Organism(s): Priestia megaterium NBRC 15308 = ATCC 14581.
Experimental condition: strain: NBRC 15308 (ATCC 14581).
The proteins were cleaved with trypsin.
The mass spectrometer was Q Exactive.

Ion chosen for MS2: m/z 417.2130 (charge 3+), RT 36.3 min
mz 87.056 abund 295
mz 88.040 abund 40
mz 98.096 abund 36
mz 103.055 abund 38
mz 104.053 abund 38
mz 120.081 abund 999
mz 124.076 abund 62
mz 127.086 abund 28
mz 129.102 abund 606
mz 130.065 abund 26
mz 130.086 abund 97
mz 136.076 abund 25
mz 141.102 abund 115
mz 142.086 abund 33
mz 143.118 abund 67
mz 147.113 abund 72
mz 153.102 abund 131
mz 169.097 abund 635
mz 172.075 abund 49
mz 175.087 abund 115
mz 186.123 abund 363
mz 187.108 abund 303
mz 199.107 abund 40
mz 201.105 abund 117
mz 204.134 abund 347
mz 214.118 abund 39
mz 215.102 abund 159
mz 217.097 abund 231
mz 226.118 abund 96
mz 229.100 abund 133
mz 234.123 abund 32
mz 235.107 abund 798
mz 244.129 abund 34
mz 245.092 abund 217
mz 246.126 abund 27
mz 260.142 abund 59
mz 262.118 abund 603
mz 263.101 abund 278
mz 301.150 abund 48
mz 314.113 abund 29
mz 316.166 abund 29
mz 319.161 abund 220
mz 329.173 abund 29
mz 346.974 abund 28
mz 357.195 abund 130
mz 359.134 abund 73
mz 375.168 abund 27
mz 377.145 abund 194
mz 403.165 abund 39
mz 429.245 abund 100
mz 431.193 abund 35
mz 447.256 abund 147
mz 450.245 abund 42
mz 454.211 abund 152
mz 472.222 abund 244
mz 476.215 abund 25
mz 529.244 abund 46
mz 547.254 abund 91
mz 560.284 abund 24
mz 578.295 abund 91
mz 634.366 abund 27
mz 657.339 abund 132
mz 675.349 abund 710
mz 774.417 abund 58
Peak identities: y1 +K = 147.113, y2 +G = 204.134, y3 +D = 319.161, y4 +K = 447.256, y5 +M = 578.295, y6 +P = 675.349, y7 +V = 774.417, b2 +VD = 215.102, b4 +FN = 476.215, y1-H2O = 129.102, y1-NH3 = 130.086, y2-H2O = 186.123, y3-H2O = 301.150, y4-H2O = 429.245, y5-H2O = 560.284, y6-H2O = 657.339, y6-H2O²⁺ = 329.173, a2 = 187.108, int PMK = 357.195, int MKD = 375.168, int DFN = 377.145, int PMKD = 472.222, int PMKDG = 529.244, Imm-N = 87.056, Imm-D = 88.040, Imm-M = 104.053, Imm-F = 120.081
Assignment: VDFNVPMKDGK
How sure: confident
Close rivals: none close
Chemical formula: C55H88N14O17S
Theoretical neutral mass: 1248.6173 Da
Error: -0.1 ppm
Bonds covered: 8 of 10
Source protein: Phosphoglycerate kinase (pgk, A0A0B6ALM1)
Location: 20-30